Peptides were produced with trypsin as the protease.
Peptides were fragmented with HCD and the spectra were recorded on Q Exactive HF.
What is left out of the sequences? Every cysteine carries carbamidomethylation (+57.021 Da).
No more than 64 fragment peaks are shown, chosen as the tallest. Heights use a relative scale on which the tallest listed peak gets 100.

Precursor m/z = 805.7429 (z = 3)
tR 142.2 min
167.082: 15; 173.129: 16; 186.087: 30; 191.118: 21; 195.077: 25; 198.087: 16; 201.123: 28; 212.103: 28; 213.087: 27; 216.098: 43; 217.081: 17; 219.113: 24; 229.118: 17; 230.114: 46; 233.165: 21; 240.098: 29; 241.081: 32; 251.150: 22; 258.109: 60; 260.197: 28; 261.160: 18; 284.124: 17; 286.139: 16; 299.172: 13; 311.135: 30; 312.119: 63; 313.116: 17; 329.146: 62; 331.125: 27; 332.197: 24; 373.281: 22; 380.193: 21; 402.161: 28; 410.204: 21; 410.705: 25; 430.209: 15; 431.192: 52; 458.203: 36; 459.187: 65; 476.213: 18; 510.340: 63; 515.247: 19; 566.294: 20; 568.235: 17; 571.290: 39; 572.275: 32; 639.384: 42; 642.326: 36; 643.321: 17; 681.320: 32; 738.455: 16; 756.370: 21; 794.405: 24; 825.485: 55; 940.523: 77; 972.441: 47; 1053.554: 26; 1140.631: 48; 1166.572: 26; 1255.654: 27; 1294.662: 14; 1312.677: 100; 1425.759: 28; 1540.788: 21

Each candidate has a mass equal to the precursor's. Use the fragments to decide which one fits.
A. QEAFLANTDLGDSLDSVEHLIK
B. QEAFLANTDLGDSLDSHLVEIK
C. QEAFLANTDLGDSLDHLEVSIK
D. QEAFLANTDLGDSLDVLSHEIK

Option A. Matching b and y ions: 14 for A, 12 for B, 11 for C and 11 for D.

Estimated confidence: 99%
Ions assigned: SL-CO internal 173.129, AN internal 186.087, AF-CO internal 191.118, NT-H2O internal 198.087, SL internal 201.123, NT internal 216.098, TD internal 217.081, AF internal 219.113, DL internal 229.118, a2 230.114, FL-CO internal 233.165, b2-H2O 240.098, b2-NH3 241.081, HL internal 251.150, b2 258.109, y2 260.197, FL internal 261.160, DLG internal 286.139, LAN internal 299.172, b3-H2O 311.135, b3-NH3 312.119, NTD-H2O internal 313.116, b3 329.146, NTD internal 331.125, AFL internal 332.197, y3 373.281, EHL internal 380.193, ANTD internal 402.161, b4-H2O 458.203, b4-NH3 459.187, b4 476.213, y4 510.340, b5-H2O 571.290, b5-NH3 572.275, y5 639.384, b6-H2O 642.326, y6 738.455, b7-H2O 756.370, y7 825.485, b9-H2O 972.441, y10 1140.631, y11 1255.654, y12-H2O 1294.662, y12 1312.677, y13 1425.759, y14 1540.788